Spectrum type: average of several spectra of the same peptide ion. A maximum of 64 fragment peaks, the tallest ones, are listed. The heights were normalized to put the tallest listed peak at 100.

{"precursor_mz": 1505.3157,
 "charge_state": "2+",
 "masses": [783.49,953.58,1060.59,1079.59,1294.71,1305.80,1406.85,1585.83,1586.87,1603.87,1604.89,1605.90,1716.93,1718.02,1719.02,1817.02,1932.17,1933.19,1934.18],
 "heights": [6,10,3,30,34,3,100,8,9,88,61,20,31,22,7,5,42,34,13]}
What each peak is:
1603.87	y12
1716.93	y13
1079.59	y17²⁺
1406.85	b10
1932.17	b15
1060.59	y7-H2O
1585.83	y12-H2O
1586.87	b12-H2O or y12-NH3
1718.02	y13 13C
1933.19	b15 13C
Assignment: (+304.21)-QYADAVIEVLPTTLIPDDNEGK(+304.21)
Conf.: tentative
Next best: n/a

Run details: The origin of the sample is Arabidopsis thaliana. Ions fragmented via CID. Expect fragment mass errors of up to 0.5 m/z.